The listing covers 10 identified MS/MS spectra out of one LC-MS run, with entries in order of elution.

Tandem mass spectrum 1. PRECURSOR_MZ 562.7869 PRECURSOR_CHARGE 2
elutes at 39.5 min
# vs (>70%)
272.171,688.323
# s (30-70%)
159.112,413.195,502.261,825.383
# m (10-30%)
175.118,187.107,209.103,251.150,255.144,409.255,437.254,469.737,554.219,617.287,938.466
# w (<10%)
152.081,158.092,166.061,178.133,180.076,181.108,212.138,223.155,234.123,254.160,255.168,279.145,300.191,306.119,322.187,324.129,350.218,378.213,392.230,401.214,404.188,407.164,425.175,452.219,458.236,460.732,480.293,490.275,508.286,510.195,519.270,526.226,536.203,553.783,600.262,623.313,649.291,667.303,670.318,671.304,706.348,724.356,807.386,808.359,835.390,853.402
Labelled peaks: {"175.118": "y1 +R", "272.171": "y2 +P", "401.214": "y3 +E", "502.261": "y4 +T", "617.287": "y5 +D", "688.323": "y6 +A", "825.383": "y7 +H", "413.195": "y7²⁺", "938.466": "y8 +L", "469.737": "y8²⁺", "519.270": "y9²⁺ +V", "187.107": "b2 +SV", "300.191": "b3 +L", "437.254": "b4 +H", "508.286": "b5 +A", "623.313": "b6 +D", "724.356": "b7 +T", "853.402": "b8 +E", "158.092": "y1-NH3", "254.160": "y2-H2O", "255.144": "y2-NH3", "600.262": "y5-NH3", "670.318": "y6-H2O", "671.304": "y6-NH3", "808.359": "y7-NH3", "404.188": "y7-H2O²⁺", "460.732": "y8-H2O²⁺", "490.275": "b5-H2O", "706.348": "b7-H2O", "835.390": "b8-H2O", "159.112": "a2", "409.255": "a4", "480.293": "a5", "553.783": "prec-H2O²⁺", "181.108": "internal HA-CO", "209.103": "internal HA", "223.155": "internal LH-CO", "251.150": "internal LH", "322.187": "internal LHA", "324.129": "internal HAD", "350.218": "internal VLH", "425.175": "internal HADT"}
Ranked matches: {"SVLHADTEPR": 0.99}
Chemical formula: C47H77N15O17 | Monoisotopic mass: 1123.5622 Da | Precursor mass error: -2.6 ppm | Bond coverage: 9 of 9 | Precursor neutral mass: 1123.559 Da

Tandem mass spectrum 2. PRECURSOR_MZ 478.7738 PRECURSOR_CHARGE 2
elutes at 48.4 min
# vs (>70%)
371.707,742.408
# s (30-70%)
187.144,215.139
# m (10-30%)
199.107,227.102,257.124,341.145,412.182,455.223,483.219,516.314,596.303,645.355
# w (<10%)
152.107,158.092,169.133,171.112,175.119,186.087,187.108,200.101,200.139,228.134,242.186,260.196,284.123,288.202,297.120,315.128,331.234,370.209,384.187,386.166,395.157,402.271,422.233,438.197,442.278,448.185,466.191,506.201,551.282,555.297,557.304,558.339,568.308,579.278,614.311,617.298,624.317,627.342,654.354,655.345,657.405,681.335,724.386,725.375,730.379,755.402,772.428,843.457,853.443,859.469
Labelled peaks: {"260.196": "y2 +LK", "331.234": "y3 +A", "402.271": "y4 +A", "516.314": "y5 +N", "645.355": "y6 +E", "742.408": "y7 +P", "371.707": "y7²⁺", "843.457": "y8 +T", "422.233": "y8²⁺", "215.139": "b2 +IT", "242.186": "y2-H2O", "627.342": "y6-H2O", "725.375": "y7-NH3", "187.144": "a2", "158.092": "internal NA-CO", "171.112": "internal TP-CO", "186.087": "internal NA", "199.107": "internal TP", "227.102": "internal PE", "257.124": "internal NAA", "297.120": "internal ENA-H2O", "315.128": "internal ENA", "341.145": "internal PEN", "370.209": "internal NAAL", "386.166": "internal ENAA", "412.182": "internal PENA", "483.219": "internal PENAA", "596.303": "internal PENAAL"}
Ranked matches: {"ITPENAALK": 0.99}
Chemical formula: C42H73N11O14 | Monoisotopic mass: 955.5338 Da | Precursor mass error: -0.8 ppm | Bond coverage: 7 of 8 | Precursor neutral mass: 955.533 Da

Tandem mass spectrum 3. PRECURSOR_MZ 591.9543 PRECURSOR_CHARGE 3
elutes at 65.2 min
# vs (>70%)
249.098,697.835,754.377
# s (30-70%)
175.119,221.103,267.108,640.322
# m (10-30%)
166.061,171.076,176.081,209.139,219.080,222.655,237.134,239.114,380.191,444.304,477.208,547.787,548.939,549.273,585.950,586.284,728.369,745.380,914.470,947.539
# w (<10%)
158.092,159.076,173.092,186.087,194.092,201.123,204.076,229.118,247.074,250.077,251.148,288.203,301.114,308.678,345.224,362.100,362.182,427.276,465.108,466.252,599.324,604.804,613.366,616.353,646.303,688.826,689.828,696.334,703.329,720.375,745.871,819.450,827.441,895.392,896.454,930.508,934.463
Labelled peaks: {"175.119": "y1 +R", "444.304": "y3 +LR", "222.655": "y3²⁺", "616.353": "y5 +GD", "308.678": "y5²⁺", "466.252": "y8²⁺ +SVE", "547.787": "y9²⁺ +Y", "604.804": "y10²⁺ +N", "640.322": "y11²⁺ +A", "697.835": "y12²⁺ +D", "754.377": "y13²⁺ +I", "548.939": "y14³⁺ +H", "267.108": "b2 +EH", "380.191": "b3 +I", "158.092": "y1-NH3", "427.276": "y3-NH3", "599.324": "y5-NH3", "728.369": "y6-NH3", "827.441": "y7-NH3", "914.470": "y8-NH3", "688.826": "y12-H2O²⁺", "745.871": "y13-NH3²⁺", "249.098": "b2-H2O", "362.182": "b3-H2O", "477.208": "b4-H2O", "239.114": "a2", "585.950": "prec-H2O³⁺", "586.284": "prec-NH3³⁺", "186.087": "internal AN", "201.123": "internal ID-CO", "229.118": "internal ID", "251.148": "internal HI", "301.114": "internal DAN", "549.273": "y14³⁺ iso1"}
Ranked matches: {"EHIDANYSVEGDLRR": 0.99}
Chemical formula: C74H116N24O27 | Monoisotopic mass: 1772.8442 Da | Precursor mass error: -1.7 ppm | Bond coverage: 10 of 14 | Precursor neutral mass: 1772.841 Da

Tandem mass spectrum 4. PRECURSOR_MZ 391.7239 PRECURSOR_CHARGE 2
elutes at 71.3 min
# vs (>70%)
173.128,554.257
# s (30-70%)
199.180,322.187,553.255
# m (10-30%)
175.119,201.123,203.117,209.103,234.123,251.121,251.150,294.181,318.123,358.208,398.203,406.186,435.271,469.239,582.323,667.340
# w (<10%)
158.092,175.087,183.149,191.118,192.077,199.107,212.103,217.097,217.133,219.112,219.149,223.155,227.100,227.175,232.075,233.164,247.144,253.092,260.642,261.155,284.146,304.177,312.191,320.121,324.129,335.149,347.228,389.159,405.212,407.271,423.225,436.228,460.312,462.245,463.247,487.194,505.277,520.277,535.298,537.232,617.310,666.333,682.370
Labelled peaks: {"398.203": "y3 +HLE", "469.239": "y4 +A", "582.323": "y5 +I", "201.123": "b2 +SI", "173.128": "a2"}
Ranked matches: {"SIIAHLE": 0.85}
Chemical formula: C35H59N9O11 | Monoisotopic mass: 781.4334 Da | Precursor mass error: -0.2 ppm | Bond coverage: 3 of 6 | Precursor neutral mass: 781.433 Da

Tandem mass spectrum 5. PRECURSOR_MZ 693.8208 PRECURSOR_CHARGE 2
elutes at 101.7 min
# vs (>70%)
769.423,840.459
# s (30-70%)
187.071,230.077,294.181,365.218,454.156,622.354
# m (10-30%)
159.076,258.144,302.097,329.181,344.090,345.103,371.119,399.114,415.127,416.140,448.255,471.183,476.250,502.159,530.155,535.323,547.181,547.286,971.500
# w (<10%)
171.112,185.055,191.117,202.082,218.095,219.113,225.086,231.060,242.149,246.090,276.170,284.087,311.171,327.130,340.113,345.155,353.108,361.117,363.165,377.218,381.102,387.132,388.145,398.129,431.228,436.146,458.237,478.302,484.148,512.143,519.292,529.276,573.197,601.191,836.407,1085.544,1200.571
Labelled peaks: {"294.181": "y2 +FK", "365.218": "y3 +A", "478.302": "y4 +L", "535.323": "y5 +G", "622.354": "y6 +S", "769.423": "y7 +F", "840.459": "y8 +A", "971.500": "y9 +M", "1085.544": "y10 +N", "1200.571": "y11 +D", "187.071": "b2 +AD", "302.097": "b3 +D", "416.140": "b4 +N", "547.181": "b5 +M", "276.170": "y2-H2O", "284.087": "b3-H2O", "398.129": "b4-H2O", "399.114": "b4-NH3", "530.155": "b5-NH3", "601.191": "b6-NH3", "159.076": "a2", "388.145": "a4", "171.112": "internal GL", "191.117": "internal AF-CO", "202.082": "internal DN-CO", "218.095": "internal NM-CO", "219.113": "internal AF", "230.077": "internal DN", "231.060": "internal DD", "242.149": "internal GLA", "246.090": "internal NM", "258.144": "internal SGL", "329.181": "internal SGLA", "345.103": "internal DDN", "361.117": "internal DNM", "363.165": "internal AFSG"}
Ranked matches: {"ADDNMAFSGLAFK": 0.99}
Chemical formula: C61H91N15O20S | Monoisotopic mass: 1385.6286 Da | Precursor mass error: -1.1 ppm | Bond coverage: 10 of 12 | Precursor neutral mass: 1385.627 Da

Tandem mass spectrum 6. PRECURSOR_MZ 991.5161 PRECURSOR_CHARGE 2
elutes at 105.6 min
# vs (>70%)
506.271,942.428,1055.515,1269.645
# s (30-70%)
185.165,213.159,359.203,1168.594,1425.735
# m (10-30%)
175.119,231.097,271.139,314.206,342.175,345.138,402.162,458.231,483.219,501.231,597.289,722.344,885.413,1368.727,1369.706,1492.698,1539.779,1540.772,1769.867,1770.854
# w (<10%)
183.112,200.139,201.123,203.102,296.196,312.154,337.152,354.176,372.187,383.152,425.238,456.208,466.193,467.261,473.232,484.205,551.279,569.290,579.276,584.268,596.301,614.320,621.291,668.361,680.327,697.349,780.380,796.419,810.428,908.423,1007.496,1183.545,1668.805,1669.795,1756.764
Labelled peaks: {"175.119": "y1 +R", "359.203": "y3 +PS", "506.271": "y4 +F", "621.291": "y5 +D", "722.344": "y6 +T", "885.413": "y7 +Y", "942.428": "y8 +G", "1055.515": "y9 +I", "1168.594": "y10 +I", "1269.645": "y11 +T", "1368.727": "y12 +V", "1425.735": "y13 +G", "1539.779": "y14 +N", "1668.805": "y15 +E", "1769.867": "y16 +T", "213.159": "b2 +IV", "314.206": "b3 +T", "614.320": "b6 +ENG", "342.175": "y3-NH3", "296.196": "b3-H2O", "425.238": "b4-H2O", "596.301": "b6-H2O", "597.289": "b6-NH3", "796.419": "b8-H2O", "185.165": "a2", "183.112": "internal VT-H2O", "201.123": "internal VT", "203.102": "internal TE-CO", "231.097": "internal TE", "271.139": "internal NGV", "345.138": "internal TEN", "372.187": "internal NGVT", "402.162": "internal TENG", "1540.772": "y14 iso1", "1669.795": "y15 iso1"}
Ranked matches: {"IVTENGVTIIGYTDFPSR": 0.99}
Chemical formula: C89H140N22O29 | Monoisotopic mass: 1981.0157 Da | Precursor mass error: +1.0 ppm | Bond coverage: 15 of 17 | Precursor neutral mass: 1981.018 Da

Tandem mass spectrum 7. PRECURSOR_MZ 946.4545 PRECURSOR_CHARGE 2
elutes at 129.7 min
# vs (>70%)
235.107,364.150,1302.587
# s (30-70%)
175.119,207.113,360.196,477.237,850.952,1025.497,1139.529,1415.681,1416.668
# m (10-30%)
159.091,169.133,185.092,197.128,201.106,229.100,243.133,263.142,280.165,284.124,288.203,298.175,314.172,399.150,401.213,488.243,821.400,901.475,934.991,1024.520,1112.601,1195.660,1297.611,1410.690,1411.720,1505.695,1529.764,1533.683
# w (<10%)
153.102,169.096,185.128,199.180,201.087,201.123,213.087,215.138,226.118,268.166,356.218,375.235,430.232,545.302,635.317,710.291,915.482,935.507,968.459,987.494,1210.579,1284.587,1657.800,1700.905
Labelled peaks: {"175.119": "y1 +R", "401.213": "y3 +PE", "488.243": "y4 +S", "635.317": "y5 +F", "821.400": "y6 +W", "968.459": "y7 +F", "1025.497": "y8 +G", "1139.529": "y9 +N", "1302.587": "y10 +Y", "1415.681": "y11 +I", "1657.800": "y13 +EL", "235.107": "b2 +YA", "364.150": "b3 +E", "477.237": "b4 +L", "1284.587": "y10-H2O", "207.113": "a2", "185.092": "internal SP", "201.087": "internal AE", "215.138": "internal EL-CO", "243.133": "internal EL", "314.172": "internal AEL", "356.218": "internal ELI", "159.091": "immonium W"}
Ranked matches: {"YAELIYNGFWFSPER": 0.99}
Chemical formula: C92H122N20O24 | Monoisotopic mass: 1890.8941 Da | Precursor mass error: +0.2 ppm | Bond coverage: 12 of 14 | Precursor neutral mass: 1890.894 Da

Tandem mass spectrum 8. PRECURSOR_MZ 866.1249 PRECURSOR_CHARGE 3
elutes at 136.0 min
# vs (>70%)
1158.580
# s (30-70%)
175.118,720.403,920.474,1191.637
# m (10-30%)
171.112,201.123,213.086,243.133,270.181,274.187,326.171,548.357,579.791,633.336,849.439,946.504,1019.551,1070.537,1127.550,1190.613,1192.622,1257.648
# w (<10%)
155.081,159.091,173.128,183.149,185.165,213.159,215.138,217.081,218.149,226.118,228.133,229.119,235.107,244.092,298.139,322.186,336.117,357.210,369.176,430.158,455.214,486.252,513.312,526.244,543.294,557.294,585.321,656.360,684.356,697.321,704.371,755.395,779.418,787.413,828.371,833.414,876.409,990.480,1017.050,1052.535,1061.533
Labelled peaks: {"218.149": "y2 +AK", "633.336": "y6", "704.371": "y7 +A", "833.414": "y8 +E", "946.504": "y9 +L", "1061.533": "y10 +D", "1158.580": "y11 +P", "579.791": "y11²⁺", "1257.648": "y12 +V", "171.112": "b2 +GI", "270.181": "b3 +V", "357.210": "b4 +S", "486.252": "b5 +E", "585.321": "b6 +V", "656.360": "b7 +A", "1127.550": "b12", "201.123": "y2-NH3", "228.133": "internal VAG", "244.092": "internal AGD", "326.171": "internal PDL", "455.214": "internal PDLE"}
Ranked matches: {"GIVSEVAGDADILVVPDLEAGNMIAK": 0.99}
Chemical formula: C113H190N28O39S | Monoisotopic mass: 2595.3466 Da | Precursor mass error: +2.4 ppm | Bond coverage: 15 of 25 | Precursor neutral mass: 2595.353 Da

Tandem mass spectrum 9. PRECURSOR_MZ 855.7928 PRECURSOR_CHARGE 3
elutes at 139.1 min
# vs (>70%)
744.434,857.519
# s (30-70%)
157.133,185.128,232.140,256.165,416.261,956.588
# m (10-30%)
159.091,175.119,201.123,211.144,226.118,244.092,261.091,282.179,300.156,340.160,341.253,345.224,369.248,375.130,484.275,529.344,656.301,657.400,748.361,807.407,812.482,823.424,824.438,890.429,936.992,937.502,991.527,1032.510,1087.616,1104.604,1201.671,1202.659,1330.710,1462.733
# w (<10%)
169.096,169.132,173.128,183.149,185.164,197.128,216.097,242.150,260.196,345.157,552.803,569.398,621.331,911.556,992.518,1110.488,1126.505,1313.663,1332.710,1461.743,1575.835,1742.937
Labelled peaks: {"175.119": "y1 +R", "232.140": "y2 +G", "345.224": "y3 +L", "416.261": "y4 +A", "529.344": "y5 +L", "657.400": "y6 +Q", "744.434": "y7 +S", "857.519": "y8 +L", "956.588": "y9 +V", "1201.671": "y11 +NM", "1330.710": "y12 +E", "1461.743": "y13 +M", "1742.937": "y16 +PAL", "185.128": "b2 +AL", "256.165": "b3 +A", "369.248": "b4 +I", "484.275": "b5 +D", "823.424": "b8 +PQN", "991.527": "b10 +PA", "1104.604": "b11 +L", "157.133": "a2", "341.253": "a4", "169.096": "internal PA", "173.128": "internal LS-CO", "201.123": "internal LS", "216.097": "internal SQ", "226.118": "internal PQ", "242.150": "internal QL", "244.092": "internal EN", "261.091": "internal ME", "282.179": "internal PAL", "300.156": "internal AID", "340.160": "internal PQN", "345.157": "internal NMV", "375.130": "internal MEN", "621.331": "internal PQNPAL", "656.301": "internal PALMEN"}
Ranked matches: {"ALAIDPQNPALMENMVLSQLALGR": 0.90}
Chemical formula: C111H189N31O34S2 | Monoisotopic mass: 2564.3455 Da | Precursor mass error: +4.3 ppm | Bond coverage: 18 of 23 | Precursor neutral mass: 2564.357 Da

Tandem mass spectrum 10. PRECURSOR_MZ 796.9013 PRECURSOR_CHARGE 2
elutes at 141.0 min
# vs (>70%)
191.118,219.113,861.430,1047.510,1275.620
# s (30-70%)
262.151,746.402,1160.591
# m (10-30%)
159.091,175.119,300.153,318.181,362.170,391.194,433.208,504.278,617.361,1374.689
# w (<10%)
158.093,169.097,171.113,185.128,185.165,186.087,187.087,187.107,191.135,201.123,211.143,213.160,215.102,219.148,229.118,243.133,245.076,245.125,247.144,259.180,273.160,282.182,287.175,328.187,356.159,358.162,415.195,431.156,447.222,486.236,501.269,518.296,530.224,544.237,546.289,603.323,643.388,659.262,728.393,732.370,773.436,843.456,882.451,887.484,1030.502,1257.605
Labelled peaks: {"175.119": "y1 +R", "262.151": "y2 +S", "391.194": "y3 +E", "504.278": "y4 +L", "617.361": "y5 +I", "746.402": "y6 +E", "861.430": "y7 +D", "1047.510": "y8 +W", "1160.591": "y9 +L", "1275.620": "y10 +D", "1374.689": "y11 +V", "219.113": "b2 +AF", "318.181": "b3 +V", "433.208": "b4 +D", "546.289": "b5 +L", "732.370": "b6 +W", "158.093": "y1-NH3", "245.125": "y2-NH3", "728.393": "y6-H2O", "1257.605": "y10-H2O", "415.195": "b4-H2O", "191.118": "a2", "518.296": "a5", "187.107": "internal VD-CO", "201.123": "internal DL-CO", "215.102": "internal VD", "219.148": "internal FV-CO", "229.118": "internal DL", "243.133": "internal EI", "245.076": "internal DE", "247.144": "internal FV", "328.187": "internal VDL", "358.162": "internal DEI", "362.170": "internal FVD", "431.156": "internal WDE", "530.224": "internal DLWD", "544.237": "internal LWDE", "159.091": "immonium W"}
Ranked matches: {"AFVDLWDEILESR": 0.99}
Chemical formula: C73H109N17O23 | Monoisotopic mass: 1591.7882 Da | Precursor mass error: -0.1 ppm | Bond coverage: 11 of 12 | Precursor neutral mass: 1591.788 Da

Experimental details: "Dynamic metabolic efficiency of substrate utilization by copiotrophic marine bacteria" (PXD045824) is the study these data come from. The study's record names Alteromonas macleodii and Ruegeria pomeroyi DSS-3. Protein extracts, tryptic digest; trap and C18 Reprosil-Gold nanoLC column, 190 min formic acid/acetonitrile gradient; Orbitrap Fusion, orbitrap MS1 at 240000 resolution, data-dependent ion-trap MS/MS, label-free. The sample: strain: DSS-3; material: cells; medium: acetate. The protease used was trypsin. Instrument for these spectra: Orbitrap Fusion.